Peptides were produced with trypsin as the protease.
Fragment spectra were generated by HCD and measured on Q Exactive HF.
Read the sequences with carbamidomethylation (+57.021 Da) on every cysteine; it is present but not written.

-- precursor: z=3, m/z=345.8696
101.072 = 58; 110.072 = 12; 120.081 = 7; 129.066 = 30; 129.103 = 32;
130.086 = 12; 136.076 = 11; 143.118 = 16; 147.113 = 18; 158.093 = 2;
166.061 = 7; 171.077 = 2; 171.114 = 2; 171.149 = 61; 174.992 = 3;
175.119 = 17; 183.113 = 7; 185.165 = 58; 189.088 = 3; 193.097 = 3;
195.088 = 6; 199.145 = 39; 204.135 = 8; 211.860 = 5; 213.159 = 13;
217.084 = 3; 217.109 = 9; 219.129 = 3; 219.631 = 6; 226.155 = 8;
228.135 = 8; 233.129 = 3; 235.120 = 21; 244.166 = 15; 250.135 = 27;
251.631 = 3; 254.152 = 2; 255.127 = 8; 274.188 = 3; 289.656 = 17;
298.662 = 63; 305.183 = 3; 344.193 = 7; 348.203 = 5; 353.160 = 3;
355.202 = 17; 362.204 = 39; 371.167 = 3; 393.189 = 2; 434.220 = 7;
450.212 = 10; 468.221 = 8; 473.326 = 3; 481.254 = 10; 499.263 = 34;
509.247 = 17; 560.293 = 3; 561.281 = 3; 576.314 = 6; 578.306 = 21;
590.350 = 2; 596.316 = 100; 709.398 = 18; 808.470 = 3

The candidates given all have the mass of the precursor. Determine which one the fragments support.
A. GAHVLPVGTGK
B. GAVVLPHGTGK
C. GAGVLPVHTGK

Answer: B, GAVVLPHGTGK. The number of matched b and y ions is 5 for A, 13 for B and 4 for C.

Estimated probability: 99%
Peak labels:
ion	m/z
a(2)	101.072
immonium H	110.072
b(2)	129.066
y(1)-H2O	129.103
y(1)-NH3	130.086
int AV-CO	143.118
y(1)	147.113
int AV	171.114
int VV-CO	171.149
int VL-CO	185.165
int HG	195.088
int VV	199.145
y(2)	204.135
int VL	213.159
b(3)	228.135
int PH	235.120
y(5)^2	250.135
y(6)-H2O^2	289.656
y(6)^2	298.662
y(3)	305.183
y(4)-H2O	344.193
int LPH	348.203
int HGTG	353.160
y(7)^2	355.202
y(4)	362.204
int PHGT	393.189
int PHGTG	450.212
y(5)-H2O	481.254
y(5)	499.263
y(6)-H2O	578.306
y(6)	596.316
y(7)	709.398
y(8)	808.470